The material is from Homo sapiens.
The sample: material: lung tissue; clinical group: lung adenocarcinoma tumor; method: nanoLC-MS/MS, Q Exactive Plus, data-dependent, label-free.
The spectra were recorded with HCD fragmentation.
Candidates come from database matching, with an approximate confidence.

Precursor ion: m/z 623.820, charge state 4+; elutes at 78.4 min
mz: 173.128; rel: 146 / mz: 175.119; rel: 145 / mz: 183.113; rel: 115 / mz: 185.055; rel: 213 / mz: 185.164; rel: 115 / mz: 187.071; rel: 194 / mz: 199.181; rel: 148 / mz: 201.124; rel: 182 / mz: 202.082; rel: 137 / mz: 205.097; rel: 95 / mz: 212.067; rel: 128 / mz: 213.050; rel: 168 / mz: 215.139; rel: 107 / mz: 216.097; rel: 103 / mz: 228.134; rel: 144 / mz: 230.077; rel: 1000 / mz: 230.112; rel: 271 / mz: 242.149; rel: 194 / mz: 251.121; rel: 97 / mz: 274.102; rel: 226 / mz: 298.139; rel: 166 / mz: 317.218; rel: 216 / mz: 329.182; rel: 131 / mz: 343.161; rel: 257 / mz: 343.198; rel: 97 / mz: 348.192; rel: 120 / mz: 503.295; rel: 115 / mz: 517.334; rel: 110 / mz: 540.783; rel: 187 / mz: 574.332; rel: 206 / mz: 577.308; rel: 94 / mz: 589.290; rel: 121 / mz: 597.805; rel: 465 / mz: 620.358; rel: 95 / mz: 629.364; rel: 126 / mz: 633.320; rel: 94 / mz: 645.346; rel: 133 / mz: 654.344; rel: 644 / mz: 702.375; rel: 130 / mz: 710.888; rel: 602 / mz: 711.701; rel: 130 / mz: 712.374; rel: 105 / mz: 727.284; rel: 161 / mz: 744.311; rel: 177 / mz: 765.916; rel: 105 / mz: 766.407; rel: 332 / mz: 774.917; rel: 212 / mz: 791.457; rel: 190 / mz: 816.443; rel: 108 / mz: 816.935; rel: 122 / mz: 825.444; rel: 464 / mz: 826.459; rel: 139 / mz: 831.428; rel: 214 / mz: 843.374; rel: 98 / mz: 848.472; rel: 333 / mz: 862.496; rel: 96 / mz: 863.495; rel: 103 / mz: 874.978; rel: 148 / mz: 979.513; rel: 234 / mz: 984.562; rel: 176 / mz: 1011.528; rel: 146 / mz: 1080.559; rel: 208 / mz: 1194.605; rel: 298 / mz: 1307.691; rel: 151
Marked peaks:
int VT-CO	173.128
int VT-H2O	183.113
int GE	187.071
int VT	201.124
a2	202.082
b2-H2O	212.067
b2-NH3	213.050
int QS	216.097
int NL	228.134
b2	230.077
int TQ	230.112
int LQ	242.149
int SGE	274.102
y3	317.218
int LQS	329.182
b3	343.161
int TQL	343.198
y5	517.334
y10++	540.783
y11-NH3++	589.290
y11++	597.805
y12-H2O++	645.346
y12++	654.344
y13-NH3++	702.375
y13++	710.888
b7-NH3	727.284
b7	744.311
y14-H2O++	765.916
y14-NH3++	766.407
y14++	774.917
y7	791.457
y15-H2O++	816.443
y15-NH3++	816.935
y15++	825.444
precursor+++	831.428
y8	848.472
y16++	874.978
y9	979.513
y19++	1011.528
y10	1080.559
y11	1194.605
y12	1307.691
Call: DNLQSGEVTQLLNTMGHHTVGLK - 0.99
Modified residues: none | Molecular formula: C105H174N32O36S | Calculated monoisotopic mass: 2491.2489 Da | Matched intensity: 78% | Source protein: Neuroblast differentiation-associated protein AHNAK (AHNAK, Q09666) | Protein's organism: Homo sapiens | Stretches of unproven order: D1-N2, S5-E7, T19-V20, G21-K23